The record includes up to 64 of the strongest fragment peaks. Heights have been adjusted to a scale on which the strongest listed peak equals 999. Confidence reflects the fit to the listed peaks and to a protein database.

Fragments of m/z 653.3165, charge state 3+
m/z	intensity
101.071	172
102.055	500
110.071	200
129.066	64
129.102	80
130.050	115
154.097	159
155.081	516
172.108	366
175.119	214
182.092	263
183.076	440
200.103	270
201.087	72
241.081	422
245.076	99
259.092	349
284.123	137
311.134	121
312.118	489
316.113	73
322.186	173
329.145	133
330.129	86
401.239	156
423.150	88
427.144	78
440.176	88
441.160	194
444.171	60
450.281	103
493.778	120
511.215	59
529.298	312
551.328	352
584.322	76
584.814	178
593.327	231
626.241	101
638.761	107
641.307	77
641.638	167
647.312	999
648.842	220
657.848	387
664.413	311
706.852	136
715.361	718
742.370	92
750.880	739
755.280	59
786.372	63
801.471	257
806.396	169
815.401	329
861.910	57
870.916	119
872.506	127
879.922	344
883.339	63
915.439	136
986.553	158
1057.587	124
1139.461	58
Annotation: 175.119 is y1 +R, 322.186 is y2 +F, 450.281 is y3 +K, 551.328 is y4 +T, 664.413 is y5 +L, 801.471 is y6 +H, 401.239 is y6^2, 872.506 is y7 +A, 986.553 is y8 +N, 493.778 is y8^2, 1057.587 is y9 +A, 529.298 is y9^2, 593.327 is y10^2 +Q, 657.848 is y11^2 +E, 715.361 is y12^2 +D, 750.880 is y13^2 +A, 815.401 is y14^2 +E, 879.922 is y15^2 +E, 915.439 is y16^2 +A, 200.103 is b2 +QA, 329.145 is b3 +E, 584.322 is y10-18^2, 584.814 is y10-17^2, 648.842 is y11-18^2, 706.852 is y12-17^2, 742.370 is y13-17^2, 806.396 is y14-18^2, 870.916 is y15-18^2, 182.092 is b2-18, 183.076 is b2-17, 311.134 is b3-18, 312.118 is b3-17, 440.176 is b4-18, 441.160 is b4-17, 511.215 is b5-18, 626.241 is b6-18, 755.280 is b7-18, 883.339 is b8-18, 1139.461 is b11-18, 638.761 is b12-18^2, 101.071 is a1, 172.108 is a2, 647.312 is prec-18^3, 201.087 is AE internal, 241.081 is EE-18 internal, 245.076 is DE internal, 259.092 is EE internal, 316.113 is EAD internal, 330.129 is AEE internal, 444.171 is ADEQ internal, 102.055 is imm E, 110.071 is imm H
Best hit: QAEEADEQANAHLTKFR
Confidence: 99%
Formula: C82H128N26O30
Calculated mass: 1956.9290 Da
Explained intensity: 88%
Protein: Myosin-3 (MYH3, P11055)
Residues: 1882-1898
Neutral mass: 1956.928 Da

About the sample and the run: The sample under study is from Homo sapiens. Sample details: method: strong cation exchange fractionation; extract: strong cation exchange peptide fraction; fraction: SCX fraction X. Cleaved with trypsin. The technique used to fragment the peptides was HCD.